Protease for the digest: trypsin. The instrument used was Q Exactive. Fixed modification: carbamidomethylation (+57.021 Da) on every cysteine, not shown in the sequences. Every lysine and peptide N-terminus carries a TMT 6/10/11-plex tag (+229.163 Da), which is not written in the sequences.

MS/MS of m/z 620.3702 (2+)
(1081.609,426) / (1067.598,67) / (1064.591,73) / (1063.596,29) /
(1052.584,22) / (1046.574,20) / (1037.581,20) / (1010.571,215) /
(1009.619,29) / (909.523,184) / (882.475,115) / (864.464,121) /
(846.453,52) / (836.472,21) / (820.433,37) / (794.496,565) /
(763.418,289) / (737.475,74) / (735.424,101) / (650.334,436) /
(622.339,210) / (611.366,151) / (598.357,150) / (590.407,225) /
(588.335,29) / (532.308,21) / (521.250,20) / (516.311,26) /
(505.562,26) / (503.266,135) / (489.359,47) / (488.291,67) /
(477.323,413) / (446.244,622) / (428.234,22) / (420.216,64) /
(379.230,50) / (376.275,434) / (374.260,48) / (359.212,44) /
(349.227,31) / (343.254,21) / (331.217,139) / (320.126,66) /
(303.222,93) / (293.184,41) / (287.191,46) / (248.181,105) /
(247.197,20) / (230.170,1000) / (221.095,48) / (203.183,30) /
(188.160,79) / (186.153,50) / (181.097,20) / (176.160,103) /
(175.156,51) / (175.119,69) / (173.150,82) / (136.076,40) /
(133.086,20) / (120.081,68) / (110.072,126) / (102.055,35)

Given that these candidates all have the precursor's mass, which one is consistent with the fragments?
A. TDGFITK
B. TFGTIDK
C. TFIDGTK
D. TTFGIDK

TDGFITK, labeled A. The counts of b and y ions that match are 12 for A, 4 for B, 6 for C and 4 for D.

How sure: 0.99
Explained peaks: {"whole tag": 230.17, "b2": 446.24, "y5": 794.50, "b4": 650.33, "y1": 376.28, "y2": 477.32, "b5": 763.42, "y3": 590.41, "a4": 622.34, "y6": 909.52, "prec-18^2": 611.37, "b1": 331.22, "b3": 503.27, "b6": 864.46, "a5": 735.42, "a1": 303.22, "y4": 737.48, "immonium F": 120.08, "int DGF": 320.13, "b6-18": 846.45, "b2-18": 428.23, "a6": 836.47}